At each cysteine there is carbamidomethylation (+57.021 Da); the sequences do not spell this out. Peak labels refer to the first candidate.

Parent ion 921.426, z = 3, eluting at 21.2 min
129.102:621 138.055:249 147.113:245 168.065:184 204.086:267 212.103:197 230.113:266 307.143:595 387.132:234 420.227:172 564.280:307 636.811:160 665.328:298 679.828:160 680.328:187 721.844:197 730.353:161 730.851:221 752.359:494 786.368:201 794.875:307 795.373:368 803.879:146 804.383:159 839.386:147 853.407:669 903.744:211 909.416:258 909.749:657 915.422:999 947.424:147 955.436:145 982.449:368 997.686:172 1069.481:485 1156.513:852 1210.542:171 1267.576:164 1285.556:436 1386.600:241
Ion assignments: y1 +K at 147.113, y2 +C at 307.143, y3 +L at 420.227, y5 +GS at 564.280, y6 +T at 665.328, y7 +S at 752.359, y8 +T at 853.407, y9 +E at 982.449, y10 +S at 1069.481, y11 +S at 1156.513, y12 +E at 1285.556, y13 +T at 1386.600, y23++ at 1210.542, b2 +QT at 230.113, b15++ at 803.879, b18++ +SSE at 955.436, y1-H2O at 129.102, b2-H2O at 212.103, b12-NH3++ at 636.811, b13-H2O++ at 679.828, b13-NH3++ at 680.328, b14-H2O++ at 730.353, b14-NH3++ at 730.851, b15-H2O++ at 794.875, b15-NH3++ at 795.373, prec-H2O+++ at 915.422, b15++ isotope at 804.383
Sequence: QTLKDKTGTDSNSTESSETSTGSLCK (99%)
Mods: only the fixed ones
Share of listed intensity explained: 75%
Bond coverage: 14 of 25
Organism: Homo sapiens
Measured neutral mass: 2761.256 Da
Order not fixed by the main ion series: Q1-T2, K4-S13, G22-S23

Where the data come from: Sample species: Homo sapiens. Experimental condition: method: strong cation exchange fractionation; extract: strong cation exchange peptide fraction; fraction: SCX fraction 4. enzyme=trypsin. The spectra were recorded with HCD fragmentation.